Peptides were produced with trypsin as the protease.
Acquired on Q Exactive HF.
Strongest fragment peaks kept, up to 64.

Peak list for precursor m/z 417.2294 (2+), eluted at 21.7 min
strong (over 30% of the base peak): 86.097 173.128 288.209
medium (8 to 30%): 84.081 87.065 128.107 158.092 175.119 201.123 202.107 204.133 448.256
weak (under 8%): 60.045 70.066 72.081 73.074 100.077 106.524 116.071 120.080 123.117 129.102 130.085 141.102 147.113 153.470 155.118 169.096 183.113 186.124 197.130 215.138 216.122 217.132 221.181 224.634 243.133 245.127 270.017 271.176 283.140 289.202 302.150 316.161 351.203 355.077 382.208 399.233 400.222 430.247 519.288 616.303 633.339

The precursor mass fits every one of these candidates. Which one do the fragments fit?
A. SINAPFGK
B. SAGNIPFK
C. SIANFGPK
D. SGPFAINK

A, which is SINAPFGK.

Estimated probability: 99%
Assignments: 173.13 -> a2; 86.10 -> L/I immonium; 448.26 -> y4; 204.13 -> y2; 201.12 -> b2; 84.08 -> K-NH3 immonium; 129.10 -> y1-H2O; 217.13 -> internal PF-CO; 351.20 -> y3; 70.07 -> P immonium; 147.11 -> y1; 245.13 -> internal PF; 302.15 -> internal PFG; 283.14 -> internal NAP; 60.05 -> a1; 633.34 -> y6; 519.29 -> y5; 130.09 -> y1-NH3; 120.08 -> F immonium; 616.30 -> y6-NH3; 430.25 -> y4-H2O; 183.11 -> b2-H2O; 141.10 -> internal AP-CO; 186.12 -> y2-H2O; 169.10 -> internal AP; 224.63 -> y4++